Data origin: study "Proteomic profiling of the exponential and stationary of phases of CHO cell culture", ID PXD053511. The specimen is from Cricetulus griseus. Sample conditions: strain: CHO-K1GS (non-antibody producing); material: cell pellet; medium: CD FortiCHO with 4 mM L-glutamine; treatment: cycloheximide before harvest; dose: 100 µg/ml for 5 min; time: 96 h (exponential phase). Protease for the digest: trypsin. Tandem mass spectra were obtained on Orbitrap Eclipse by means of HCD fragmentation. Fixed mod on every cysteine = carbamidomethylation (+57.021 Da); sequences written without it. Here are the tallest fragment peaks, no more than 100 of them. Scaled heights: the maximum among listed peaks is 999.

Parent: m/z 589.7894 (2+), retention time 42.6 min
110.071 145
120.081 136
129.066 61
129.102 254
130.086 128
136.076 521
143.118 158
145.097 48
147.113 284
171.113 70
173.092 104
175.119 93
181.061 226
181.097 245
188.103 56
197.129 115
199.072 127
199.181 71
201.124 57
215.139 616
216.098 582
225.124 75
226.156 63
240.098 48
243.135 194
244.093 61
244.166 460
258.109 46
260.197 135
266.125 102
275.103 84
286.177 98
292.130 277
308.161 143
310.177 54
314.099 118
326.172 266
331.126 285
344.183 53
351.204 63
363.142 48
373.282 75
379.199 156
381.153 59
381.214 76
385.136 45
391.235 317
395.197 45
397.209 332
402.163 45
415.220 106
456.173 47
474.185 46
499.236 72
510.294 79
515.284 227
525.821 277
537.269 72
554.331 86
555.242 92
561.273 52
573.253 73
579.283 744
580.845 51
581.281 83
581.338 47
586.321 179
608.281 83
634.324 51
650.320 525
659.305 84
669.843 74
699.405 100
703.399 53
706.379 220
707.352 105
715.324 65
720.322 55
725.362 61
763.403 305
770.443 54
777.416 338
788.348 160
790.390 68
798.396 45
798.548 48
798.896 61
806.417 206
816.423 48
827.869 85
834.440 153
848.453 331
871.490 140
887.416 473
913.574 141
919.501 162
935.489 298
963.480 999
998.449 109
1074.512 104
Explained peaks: 120.081 -> imm(F), 129.102 -> y1-H2O, 130.086 -> y1-NH3, 147.113 -> y1, 188.103 -> a2, 199.072 -> b2-NH3, 216.098 -> b2, 226.156 -> y2-H2O, 244.166 -> y2, 258.109 -> internal DAA, 314.099 -> b3-NH3, 331.126 -> b3, 385.136 -> b4-NH3, 391.235 -> y3, 402.163 -> b4, 456.173 -> b5-NH3, 537.269 -> y10-H2O++, 581.281 -> parent-NH3++, 706.379 -> y6, 777.416 -> y7, 788.348 -> b8, 848.453 -> y8, 963.480 -> y9, 1074.512 -> y10-NH3
Candidate sequences:
1. SQDAADTVFPK - 99%
Molecular formula: C51H79N13O19 | Error: +2.3 ppm | Cleavages seen: 7 of 10 | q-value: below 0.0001 | Order taken from the database: S1-Q2, D6-V8
Probably co-isolated: EITALAPSTM[Oxidation]K (2+, m/z 589.31): 243.135 -> b2, 344.183 -> b3, 395.197 -> y3, 415.220 -> b4, 579.283 -> y5, 650.320 -> y6, 763.403 -> y7, 834.440 -> y8, 935.489 -> y9